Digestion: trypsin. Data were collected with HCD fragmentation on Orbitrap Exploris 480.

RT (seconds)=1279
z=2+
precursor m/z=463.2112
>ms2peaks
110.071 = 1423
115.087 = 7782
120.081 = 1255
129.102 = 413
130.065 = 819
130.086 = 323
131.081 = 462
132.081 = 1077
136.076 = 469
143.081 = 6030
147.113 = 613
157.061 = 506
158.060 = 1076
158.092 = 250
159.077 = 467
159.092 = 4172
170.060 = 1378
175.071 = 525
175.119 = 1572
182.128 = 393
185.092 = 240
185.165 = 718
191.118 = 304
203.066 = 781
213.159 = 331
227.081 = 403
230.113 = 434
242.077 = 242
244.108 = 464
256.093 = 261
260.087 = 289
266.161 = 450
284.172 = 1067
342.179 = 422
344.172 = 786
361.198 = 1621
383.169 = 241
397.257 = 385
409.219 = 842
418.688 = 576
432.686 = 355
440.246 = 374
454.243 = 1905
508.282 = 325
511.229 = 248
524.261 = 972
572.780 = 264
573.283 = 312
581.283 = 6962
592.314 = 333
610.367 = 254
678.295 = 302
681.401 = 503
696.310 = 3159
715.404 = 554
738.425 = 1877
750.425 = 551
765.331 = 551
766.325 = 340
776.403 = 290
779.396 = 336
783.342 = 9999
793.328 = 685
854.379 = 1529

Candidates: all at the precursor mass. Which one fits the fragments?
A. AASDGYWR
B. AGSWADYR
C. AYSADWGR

Answer: A, AASDGYWR. b and y ions matched: 9 for A, 2 for B and 2 for C.

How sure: 99%
What each peak is: y6 (783.342), a2 (115.087), y4 (581.283), b2 (143.081), W immonium (159.092), y5 (696.310), y2 (361.198), y1 (175.119), y7 (854.379), y3 (524.261), y2-NH3 (344.172), SD internal (203.066), y7-H2O^2+ (418.688), y6-H2O (765.331), SD-CO internal (175.071), Y immonium (136.076), AS internal (159.077), AS-CO internal (131.081), b3 (230.113), y5-H2O (678.295), SDG internal (260.087), y1-NH3 (158.092), SDG-H2O internal (242.077), y6-H2O^2+ (383.169)